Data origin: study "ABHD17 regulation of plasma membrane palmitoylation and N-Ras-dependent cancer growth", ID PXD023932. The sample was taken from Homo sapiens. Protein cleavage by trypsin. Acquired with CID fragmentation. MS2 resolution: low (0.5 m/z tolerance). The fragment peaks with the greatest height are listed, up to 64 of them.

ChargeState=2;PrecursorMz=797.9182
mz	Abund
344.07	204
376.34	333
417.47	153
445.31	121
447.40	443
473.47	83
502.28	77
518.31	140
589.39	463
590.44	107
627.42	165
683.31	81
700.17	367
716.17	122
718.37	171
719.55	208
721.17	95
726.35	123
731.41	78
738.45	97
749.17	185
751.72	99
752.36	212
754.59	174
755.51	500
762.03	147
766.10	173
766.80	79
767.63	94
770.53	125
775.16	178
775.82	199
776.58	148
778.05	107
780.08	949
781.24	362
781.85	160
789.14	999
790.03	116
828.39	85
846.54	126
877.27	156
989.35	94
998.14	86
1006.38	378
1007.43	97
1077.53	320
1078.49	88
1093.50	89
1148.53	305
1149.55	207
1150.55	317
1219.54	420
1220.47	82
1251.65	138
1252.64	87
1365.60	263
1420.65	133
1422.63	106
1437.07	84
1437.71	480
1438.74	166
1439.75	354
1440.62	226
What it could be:
#1 (+229.16)-NTGSC(+57.02)QEAAAK(+229.16) | very strong
PTMs: a TMT 6/10/11-plex tag on the N-terminus, carbamidomethylation on C5 and a TMT 6/10/11-plex tag on K11; Chemical formula: C59[13C]8H113N17[15N]2O23S; Calculated mass: 1593.8187 Da; Explained intensity: 45%; Bond coverage: 8 of 10; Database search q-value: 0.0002; Source protein: Serine palmitoyltransferase 2 (SPTLC2, O15270); Protein positions: 184-194; Taxon: Homo sapiens
Peak assignments:
m/z 376.34: y1
m/z 447.40: y2
m/z 518.31: y3
m/z 718.37: y5
m/z 846.54: y6
m/z 1093.50: y8
m/z 1150.55: y9
m/z 1251.65: y10
m/z 344.07: b1
m/z 445.31: b2
m/z 502.28: b3
m/z 749.17: b5
m/z 877.27: b6
m/z 1077.53: b8
m/z 1148.53: b9
m/z 1219.54: b10
m/z 828.39: y6-H2O
m/z 731.41: b5-H2O
m/z 589.39: y4 or b4
m/z 989.35: b7-NH3 or y7-NH3
m/z 1006.38: y7 or b7
m/z 789.14: prec-H2O²⁺
m/z 1078.49: b8 13C
m/z 1149.55: b9 13C
m/z 1220.47: b10 13C
m/z 1252.64: y10 13C